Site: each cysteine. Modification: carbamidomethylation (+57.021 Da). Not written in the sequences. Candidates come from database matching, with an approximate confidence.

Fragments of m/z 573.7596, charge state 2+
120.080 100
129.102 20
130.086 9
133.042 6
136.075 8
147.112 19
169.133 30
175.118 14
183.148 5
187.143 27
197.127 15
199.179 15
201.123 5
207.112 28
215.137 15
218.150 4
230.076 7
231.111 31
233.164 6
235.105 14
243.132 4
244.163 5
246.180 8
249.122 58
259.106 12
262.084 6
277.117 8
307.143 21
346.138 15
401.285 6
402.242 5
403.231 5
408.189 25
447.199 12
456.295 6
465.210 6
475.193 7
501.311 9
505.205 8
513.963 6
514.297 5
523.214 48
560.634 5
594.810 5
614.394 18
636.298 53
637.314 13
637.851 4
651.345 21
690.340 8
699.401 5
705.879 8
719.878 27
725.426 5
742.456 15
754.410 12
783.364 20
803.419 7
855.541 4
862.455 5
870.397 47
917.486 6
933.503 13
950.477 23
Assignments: 147.112: y1 +K | 307.143: y2 +C | 408.189: y3 +T | 523.214: y4 +D | 636.298: y5 +L | 783.364: y6 +F | 870.397: y7 +S | 277.117: b2 +EF | 129.102: y1-H2O | 130.086: y1-NH3 | 505.205: y4-H2O | 259.106: b2-H2O | 346.138: b3-H2O | 249.122: a2 | 207.112: internal FS-CO | 235.105: internal FS | 262.084: internal TC | 120.080: imm F | 133.042: imm C(cam)
Match: EFSFLDTCK (almost certain)
Chemical formula: C51H75N11O17S
Precursor error: -1.5 ppm
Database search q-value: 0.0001
Protein: TBC1 domain family member 15 (tbc-14, A0A164D380)
Position in protein: 516-524
Order not shown by the fragments: E1-F2

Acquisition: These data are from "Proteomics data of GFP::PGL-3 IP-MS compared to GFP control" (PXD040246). The analysed material came from Caenorhabditis elegans. Experimental condition: material: embryos; treatment: heat stress (26 °C); extract: GFP-Trap immunoprecipitation. The digestion used trypsin. Instrument = Orbitrap Exploris 480; fragmentation = HCD.